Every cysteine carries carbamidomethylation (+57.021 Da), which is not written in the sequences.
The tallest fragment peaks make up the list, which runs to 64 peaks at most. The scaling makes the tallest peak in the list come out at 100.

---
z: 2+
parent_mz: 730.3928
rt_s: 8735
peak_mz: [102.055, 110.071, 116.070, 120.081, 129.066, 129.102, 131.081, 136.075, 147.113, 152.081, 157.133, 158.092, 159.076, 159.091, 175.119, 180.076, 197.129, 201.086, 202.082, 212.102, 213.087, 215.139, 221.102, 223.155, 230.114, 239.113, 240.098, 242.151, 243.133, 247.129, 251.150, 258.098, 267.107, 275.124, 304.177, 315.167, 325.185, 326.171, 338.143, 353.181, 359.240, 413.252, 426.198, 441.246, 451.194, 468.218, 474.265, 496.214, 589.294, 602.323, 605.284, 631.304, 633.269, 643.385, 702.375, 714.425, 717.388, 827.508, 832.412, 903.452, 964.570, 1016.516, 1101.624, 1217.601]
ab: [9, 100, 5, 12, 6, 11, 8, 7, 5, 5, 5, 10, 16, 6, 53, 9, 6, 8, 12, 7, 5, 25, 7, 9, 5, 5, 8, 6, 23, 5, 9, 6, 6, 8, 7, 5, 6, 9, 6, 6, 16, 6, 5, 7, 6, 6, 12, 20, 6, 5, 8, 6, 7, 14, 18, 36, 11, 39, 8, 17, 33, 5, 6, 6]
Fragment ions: 175.119 y1; 643.385 y7; 714.425 y8; 827.508 y9; 964.570 y10; 1101.624 y11; 159.076 b2; 230.114 b3; 496.214 b5; 633.269 b6; 158.092 y1-NH3; 212.102 b3-H2O; 131.081 a2; 468.218 a5; 129.066 internal AG; 201.086 internal AE; 223.155 internal HL-CO; 239.113 internal EH-CO; 242.151 internal LAG; 247.129 internal HH-CO; 251.150 internal HL; 267.107 internal EH; 275.124 internal HH; 338.143 internal AEH; 102.055 imm. E; 110.071 imm. H
Call: SAAEHHLAGAGALVR (99%)
Formula: C62H102N22O19 | Precursor mass error: +1.3 ppm | Share of listed intensity explained: 57% | Backbone bonds with an ion: 8 of 14 | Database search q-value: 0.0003 | Taxon: Chlamydomonas reinhardtii | Specificity: one end was not made by the enzyme | Residues whose order the peaks leave open: S1-A2, G9-V14

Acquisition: Species: Chlamydomonas reinhardtii. Sample details: strain: M32; genotype: wild type; material: isolated cilia. Digestion: trypsin. For these measurements the instrument was Q Exactive HF and fragmentation was done by HCD.